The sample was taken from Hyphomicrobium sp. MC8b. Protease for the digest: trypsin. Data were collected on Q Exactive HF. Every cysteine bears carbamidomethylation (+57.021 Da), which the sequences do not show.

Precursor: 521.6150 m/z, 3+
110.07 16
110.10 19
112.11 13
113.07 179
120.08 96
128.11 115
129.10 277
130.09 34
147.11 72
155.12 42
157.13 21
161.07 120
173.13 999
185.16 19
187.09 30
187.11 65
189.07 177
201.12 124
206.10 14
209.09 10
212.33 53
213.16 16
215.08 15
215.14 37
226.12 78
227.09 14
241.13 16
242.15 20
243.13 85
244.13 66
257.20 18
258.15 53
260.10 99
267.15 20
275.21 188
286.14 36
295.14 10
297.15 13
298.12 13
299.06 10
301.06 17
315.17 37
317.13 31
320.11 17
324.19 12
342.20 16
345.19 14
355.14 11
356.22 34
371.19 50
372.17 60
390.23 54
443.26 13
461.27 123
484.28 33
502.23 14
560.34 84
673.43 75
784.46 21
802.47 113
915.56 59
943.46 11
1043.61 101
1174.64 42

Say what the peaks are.
y1-H2O+ 129.10; y1-NH3+ 130.09; y1+ 147.11; internal GM-CO 161.07; a2+ 173.13; internal LV-CO 185.16; y3-NH3++ 187.11; internal GM 189.07; b2+ 201.12; internal LV 213.16; internal IE-CO 215.14; internal GAI 242.15; internal IE 243.13; internal DK 244.13; y2-H2O+ 257.20; b3+ 258.15; internal MGA 260.10; y2+ 275.21; internal VAD 286.14; internal ADK 315.17; internal GMM 320.11; internal ELV-H2O 324.19; internal ELV 342.20; internal IEL 356.22; internal GAIE 371.19; y3+ 390.23; y4-H2O+ 443.26; y4+ 461.27; y5+ 560.34; y6+ 673.43; y7-H2O+ 784.46; y7+ 802.47; y8+ 915.56; y10+ 1043.61; y11+ 1174.64

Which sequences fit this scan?
SIGMMGAIELVADKK, almost certain, 99%

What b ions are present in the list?
b2 and b3.